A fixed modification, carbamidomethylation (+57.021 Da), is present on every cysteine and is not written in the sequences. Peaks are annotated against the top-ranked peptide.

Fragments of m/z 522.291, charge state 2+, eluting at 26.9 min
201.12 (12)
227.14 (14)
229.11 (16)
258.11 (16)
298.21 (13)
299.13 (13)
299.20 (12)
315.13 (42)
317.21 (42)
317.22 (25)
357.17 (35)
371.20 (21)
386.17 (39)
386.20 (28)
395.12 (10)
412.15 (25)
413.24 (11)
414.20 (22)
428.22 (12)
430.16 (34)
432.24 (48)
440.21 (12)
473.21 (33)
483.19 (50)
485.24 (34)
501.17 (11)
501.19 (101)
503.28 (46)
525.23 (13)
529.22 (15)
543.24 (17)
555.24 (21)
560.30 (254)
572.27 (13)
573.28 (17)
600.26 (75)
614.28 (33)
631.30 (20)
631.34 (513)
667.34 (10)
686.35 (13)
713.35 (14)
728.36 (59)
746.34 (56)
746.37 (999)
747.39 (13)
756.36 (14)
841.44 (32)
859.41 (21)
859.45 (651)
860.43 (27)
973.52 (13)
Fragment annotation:
y3	317.22
y4	432.24
y5	503.28
y6	560.30
y7	631.34
y8	746.37
y9	859.45
b3	298.21
b4	413.24
y8-H2O	728.36
y9-H2O	841.44
internal ADA	258.11
Proposed peptide: ALIDAGADAVK - confident, 99%
Modified residues: none
Formula: C45H78N12O16
Calculated mass: 1042.5659 Da
Protein match: Inosine-5'-monophosphate dehydrogenase (guaB, A0A0H3C768)
Protein positions: 284-294
Organism: Caulobacter vibrioides
Stretches of unproven order: A1-L2, A9-K11

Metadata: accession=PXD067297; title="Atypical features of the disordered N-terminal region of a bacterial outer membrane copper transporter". In terms of species, the sample is from Caulobacter vibrioides NA1000. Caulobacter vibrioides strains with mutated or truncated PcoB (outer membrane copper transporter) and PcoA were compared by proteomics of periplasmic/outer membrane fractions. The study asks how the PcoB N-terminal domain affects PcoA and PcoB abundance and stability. Cleavage enzyme: trypsin. The peptides were measured on timsTOF Pro.